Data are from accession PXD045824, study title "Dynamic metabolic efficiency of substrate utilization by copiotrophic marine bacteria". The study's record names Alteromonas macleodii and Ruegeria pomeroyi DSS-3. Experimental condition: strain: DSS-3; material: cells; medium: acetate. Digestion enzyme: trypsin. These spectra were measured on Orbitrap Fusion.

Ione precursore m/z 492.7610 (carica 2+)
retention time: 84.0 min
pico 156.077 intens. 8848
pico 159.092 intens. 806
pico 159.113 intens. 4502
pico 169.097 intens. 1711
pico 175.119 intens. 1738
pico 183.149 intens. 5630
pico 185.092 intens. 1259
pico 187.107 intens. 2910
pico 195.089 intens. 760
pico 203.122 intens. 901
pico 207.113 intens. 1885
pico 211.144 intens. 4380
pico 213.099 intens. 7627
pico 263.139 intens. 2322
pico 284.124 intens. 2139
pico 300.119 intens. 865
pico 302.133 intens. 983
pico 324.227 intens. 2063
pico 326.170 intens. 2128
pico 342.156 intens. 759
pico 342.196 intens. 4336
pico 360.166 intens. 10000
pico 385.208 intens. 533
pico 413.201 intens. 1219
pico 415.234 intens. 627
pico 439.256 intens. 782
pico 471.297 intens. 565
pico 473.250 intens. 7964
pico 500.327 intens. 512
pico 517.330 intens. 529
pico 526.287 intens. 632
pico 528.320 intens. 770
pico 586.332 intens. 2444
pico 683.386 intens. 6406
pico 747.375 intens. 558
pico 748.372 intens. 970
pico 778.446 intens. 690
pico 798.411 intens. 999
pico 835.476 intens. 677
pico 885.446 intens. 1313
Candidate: VSDPIIFGH, 99%
Mods: none | Error: -0.2 ppm | Bond coverage: 8 of 8 | Protein's organism: Ruegeria pomeroyi
Fragment assignments: 156.08 (y1) | 159.11 (a2) | 169.10 (b2-H2O) | 183.15 (PI-CO internal) | 187.11 (b2) | 195.09 (y2-H2O) | 211.14 (PI internal) | 213.10 (y2) | 284.12 (b3-H2O) | 300.12 (SDP internal) | 302.13 (b3) | 324.23 (PII internal) | 326.17 (DPI internal) | 342.16 (y3-H2O) | 342.20 (y6++) | 360.17 (y3) | 413.20 (SDPI internal) | 439.26 (DPII internal) | 471.30 (PIIF internal) | 473.25 (y4) | 528.32 (PIIFG internal) | 586.33 (y5) | 683.39 (y6) | 798.41 (y7) | 885.45 (y8)